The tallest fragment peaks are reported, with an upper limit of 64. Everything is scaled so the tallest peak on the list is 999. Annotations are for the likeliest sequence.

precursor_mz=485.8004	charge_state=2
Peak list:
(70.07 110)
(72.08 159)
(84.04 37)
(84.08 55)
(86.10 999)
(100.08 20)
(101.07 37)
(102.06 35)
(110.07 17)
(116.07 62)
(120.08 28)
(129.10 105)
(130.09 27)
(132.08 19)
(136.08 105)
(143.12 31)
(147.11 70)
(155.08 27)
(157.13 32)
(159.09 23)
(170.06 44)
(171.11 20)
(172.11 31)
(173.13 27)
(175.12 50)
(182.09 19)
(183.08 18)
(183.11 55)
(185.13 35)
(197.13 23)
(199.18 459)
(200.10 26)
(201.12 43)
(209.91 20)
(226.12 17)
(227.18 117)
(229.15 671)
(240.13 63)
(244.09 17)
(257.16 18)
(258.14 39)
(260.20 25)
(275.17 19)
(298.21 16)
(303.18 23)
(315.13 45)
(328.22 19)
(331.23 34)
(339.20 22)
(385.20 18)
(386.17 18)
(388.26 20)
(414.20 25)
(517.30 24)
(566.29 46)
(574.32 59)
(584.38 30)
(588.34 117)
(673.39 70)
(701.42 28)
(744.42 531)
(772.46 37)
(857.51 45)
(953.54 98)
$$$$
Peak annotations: 72.08 V immonium, 84.04 E-H2O immonium, 84.08 K-NH3 immonium, 86.10 L/I immonium, 102.06 E immonium, 129.10 y1-H2O, 130.09 y1-NH3, 143.12 int. AV-CO, 147.11 y1, 157.13 int. IA-CO, 171.11 int. AV, 185.13 int. IA, 199.18 a2, 227.18 b2, 244.09 int. NE, 260.20 y2, 298.21 b3, 315.13 int. NEA, 331.23 y3, 414.20 int. AVNE, 574.32 y5, 673.39 y6, 744.42 y7, 857.51 y8
Top candidate: LIAVNEALK (confidence 0.99)
Modified residues: none
Monoisotopic mass: 969.5859 Da
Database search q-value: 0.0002
Protein match: Nitrogen regulatory protein P-II (glnB, A0A2K5ATC3)
Protein positions: 13-21

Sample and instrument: The biological source of the sample is Candidatus Nitrosocaldus cavascurensis. Experimental condition: material: cell membrane fraction; medium: freshwater medium with 1 mM ammonium chloride and 1 mM pyruvate; setting: bioreactor batch culture at 68 °C, pH 7.0; extract: n-dodecyl-beta-D-maltoside solubilized membrane proteins, blue-native PAGE gel bands. Cleavage enzyme: trypsin. Note that the instrument was Q Exactive HF. Fragments with a clear isotope pattern were recalculated as singly charged ions.